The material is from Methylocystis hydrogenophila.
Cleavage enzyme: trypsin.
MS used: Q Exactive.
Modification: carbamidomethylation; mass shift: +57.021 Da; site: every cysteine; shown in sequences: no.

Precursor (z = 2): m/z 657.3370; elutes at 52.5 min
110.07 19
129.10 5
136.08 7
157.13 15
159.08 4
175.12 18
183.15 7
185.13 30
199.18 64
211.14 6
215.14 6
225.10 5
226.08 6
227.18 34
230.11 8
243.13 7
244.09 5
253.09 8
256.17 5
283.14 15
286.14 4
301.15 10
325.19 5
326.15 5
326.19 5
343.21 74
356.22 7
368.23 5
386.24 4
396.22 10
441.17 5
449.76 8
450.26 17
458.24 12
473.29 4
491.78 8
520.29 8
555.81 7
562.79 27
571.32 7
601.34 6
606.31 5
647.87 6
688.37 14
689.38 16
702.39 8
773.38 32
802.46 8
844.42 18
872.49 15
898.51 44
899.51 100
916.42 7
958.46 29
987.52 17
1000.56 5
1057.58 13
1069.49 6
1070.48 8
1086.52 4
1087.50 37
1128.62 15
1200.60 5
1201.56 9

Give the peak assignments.
y1+ = 175.12; y3+ = 343.21; y4+ = 458.24; y5+ = 571.32; y7+ = 773.38; y8+ = 844.42; y9+ = 958.46; y10+ = 1087.50; y11+ = 1200.60; b2+ = 227.18; b3+ = 356.22; y3-NH3+ = 326.19; y10-H2O+ = 1069.49; y10-NH3+ = 1070.48; a2+ = 199.18

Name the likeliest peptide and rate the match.
LLENADSLDPAR
Posterior probability: 0.99
Likely interfering peptide: IAAGTPISAIQNR [z=2] - b2+ = 185.13; b3+ = 256.17; y5+ = 601.34; y6+ = 688.37; y8+ = 898.51